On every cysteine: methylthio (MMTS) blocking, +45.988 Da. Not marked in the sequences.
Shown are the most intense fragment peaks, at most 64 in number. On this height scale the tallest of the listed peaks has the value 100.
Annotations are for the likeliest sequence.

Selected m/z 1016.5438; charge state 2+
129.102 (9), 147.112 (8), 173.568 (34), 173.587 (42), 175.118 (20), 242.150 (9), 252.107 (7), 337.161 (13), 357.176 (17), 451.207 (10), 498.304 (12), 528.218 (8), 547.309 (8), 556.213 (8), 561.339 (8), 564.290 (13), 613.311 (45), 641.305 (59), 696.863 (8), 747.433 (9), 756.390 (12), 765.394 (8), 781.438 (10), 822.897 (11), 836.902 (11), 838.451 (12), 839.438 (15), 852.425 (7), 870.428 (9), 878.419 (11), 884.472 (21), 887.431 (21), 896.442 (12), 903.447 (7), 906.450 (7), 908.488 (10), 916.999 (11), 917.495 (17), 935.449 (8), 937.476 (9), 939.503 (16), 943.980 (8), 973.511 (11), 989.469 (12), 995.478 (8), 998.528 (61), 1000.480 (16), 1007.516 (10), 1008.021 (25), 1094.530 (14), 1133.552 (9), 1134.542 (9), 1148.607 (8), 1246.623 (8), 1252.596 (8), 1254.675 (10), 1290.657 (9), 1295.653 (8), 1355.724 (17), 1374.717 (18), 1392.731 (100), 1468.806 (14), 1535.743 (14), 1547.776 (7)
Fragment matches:
* 129.102 = y1-H2O
* 147.112 = y1
* 337.161 = b3
* 451.207 = b4
* 547.309 = y5
* 564.290 = b5
* 747.433 = y7
* 908.488 = y16-NH3^2
* 916.999 = y16^2
* 917.495 = y16^2 M+1
* 1008.021 = precursor-NH3^2
* 1148.607 = b10
* 1254.675 = y11
* 1355.724 = y12
* 1468.806 = y13
Candidate sequences:
1) AQHNLLTEQIHSLSIEAK [very strong, 99%]
Mods: none; Molecular formula: C88H146N26O29; Calculated mass: 2031.0749 Da; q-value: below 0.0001; Species: Mus musculus; Order not shown by the fragments: A1-Q2, E8-I10, S12-L13, S14-A17

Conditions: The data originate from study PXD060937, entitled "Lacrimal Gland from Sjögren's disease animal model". Species of origin: Mus musculus. Sample conditions: material: lacrimal gland; strain: BALB/c; health: healthy control; time: 38 weeks of age; extract: urea lysate, S-Trap tryptic digest. Proteolysis was carried out with trypsin. Acquired on Orbitrap Fusion ETD with HCD.